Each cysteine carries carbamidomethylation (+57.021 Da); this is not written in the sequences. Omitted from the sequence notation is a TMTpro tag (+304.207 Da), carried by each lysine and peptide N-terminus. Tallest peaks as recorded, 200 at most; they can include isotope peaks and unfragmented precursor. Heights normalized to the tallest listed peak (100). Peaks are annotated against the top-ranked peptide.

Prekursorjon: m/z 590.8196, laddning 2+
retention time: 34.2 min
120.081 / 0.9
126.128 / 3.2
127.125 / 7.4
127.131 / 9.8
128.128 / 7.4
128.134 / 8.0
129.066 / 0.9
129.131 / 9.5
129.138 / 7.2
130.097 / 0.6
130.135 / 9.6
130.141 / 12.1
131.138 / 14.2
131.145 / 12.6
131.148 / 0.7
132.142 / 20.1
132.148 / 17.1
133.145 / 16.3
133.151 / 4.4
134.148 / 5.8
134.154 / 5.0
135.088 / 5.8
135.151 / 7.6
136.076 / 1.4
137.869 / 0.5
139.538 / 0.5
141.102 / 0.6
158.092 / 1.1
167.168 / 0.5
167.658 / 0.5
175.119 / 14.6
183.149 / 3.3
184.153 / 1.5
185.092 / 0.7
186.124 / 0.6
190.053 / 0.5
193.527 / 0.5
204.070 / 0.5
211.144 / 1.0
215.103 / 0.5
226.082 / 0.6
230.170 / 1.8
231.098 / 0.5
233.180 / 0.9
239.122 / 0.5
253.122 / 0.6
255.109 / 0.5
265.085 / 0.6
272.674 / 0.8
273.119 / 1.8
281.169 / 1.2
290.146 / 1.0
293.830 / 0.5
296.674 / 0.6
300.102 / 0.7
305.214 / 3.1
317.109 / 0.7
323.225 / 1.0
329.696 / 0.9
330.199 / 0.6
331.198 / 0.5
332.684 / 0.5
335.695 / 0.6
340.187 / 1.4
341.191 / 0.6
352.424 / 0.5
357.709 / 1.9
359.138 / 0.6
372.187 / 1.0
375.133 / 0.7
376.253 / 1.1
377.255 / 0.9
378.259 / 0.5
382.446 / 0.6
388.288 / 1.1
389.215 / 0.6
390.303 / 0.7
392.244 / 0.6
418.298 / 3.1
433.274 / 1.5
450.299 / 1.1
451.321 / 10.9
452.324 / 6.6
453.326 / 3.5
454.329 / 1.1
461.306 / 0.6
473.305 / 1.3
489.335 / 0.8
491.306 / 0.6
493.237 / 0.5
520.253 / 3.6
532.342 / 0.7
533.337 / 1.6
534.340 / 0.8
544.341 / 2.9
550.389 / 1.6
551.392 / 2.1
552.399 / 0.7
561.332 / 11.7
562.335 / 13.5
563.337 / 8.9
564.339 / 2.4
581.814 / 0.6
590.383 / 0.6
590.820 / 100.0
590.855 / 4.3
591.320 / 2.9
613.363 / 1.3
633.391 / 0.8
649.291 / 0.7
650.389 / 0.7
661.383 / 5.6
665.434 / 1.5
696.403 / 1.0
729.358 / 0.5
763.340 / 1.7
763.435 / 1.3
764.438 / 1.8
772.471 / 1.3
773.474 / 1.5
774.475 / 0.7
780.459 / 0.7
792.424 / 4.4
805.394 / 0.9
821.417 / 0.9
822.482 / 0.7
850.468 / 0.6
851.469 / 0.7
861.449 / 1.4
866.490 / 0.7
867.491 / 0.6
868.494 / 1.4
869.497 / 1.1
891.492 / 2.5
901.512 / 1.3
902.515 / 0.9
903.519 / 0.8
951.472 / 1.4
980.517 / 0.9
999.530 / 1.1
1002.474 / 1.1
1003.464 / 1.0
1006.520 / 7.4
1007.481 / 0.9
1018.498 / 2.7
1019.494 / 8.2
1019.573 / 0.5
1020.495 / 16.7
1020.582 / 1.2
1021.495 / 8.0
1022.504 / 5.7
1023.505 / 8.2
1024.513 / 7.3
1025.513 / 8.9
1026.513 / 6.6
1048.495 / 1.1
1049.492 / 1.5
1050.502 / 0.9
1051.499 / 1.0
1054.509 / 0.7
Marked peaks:
tag reporter 126.128
tag reporter 127.125
tag reporter 127.131
tag reporter 128.128
tag reporter 128.134
tag reporter 129.131
tag reporter 129.138
tag reporter 130.135
tag reporter 130.141
tag reporter 131.138
tag reporter 131.145
tag reporter 131.148
tag reporter 132.142
tag reporter 132.148
tag reporter 133.145
tag reporter 133.151
tag reporter 134.148
tag reporter 134.154
tag reporter 135.151
y1-NH3 158.092
y1 175.119
y2-NH3 273.119
y2 290.146
whole tag 305.214
y3-NH3 372.187
internal-NEM 375.133
y3 389.215
a1 390.303
b1 418.298
y4 520.253
b2 532.342
p-H2O^2 581.814
p^2 590.820
p^2+i 591.320
a3 633.391
y5 649.291
b3 661.383
y6 763.340
b4 792.424
b5 891.492
b6 1006.520
Best hit: INEMVDR
Est. probability: 0.99
Modified residues: only the fixed ones
Error: +0.3 ppm
Matched intensity: 59%
Bond coverage: 6 of 6
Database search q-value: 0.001
Species: Mus musculus

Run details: The sample is from Mus musculus. Sample details: extract: streptavidin-enriched biotinylated proteins; fraction: fraction 4. Proteins were proteolysed with trypsin. The fragmentation method was HCD.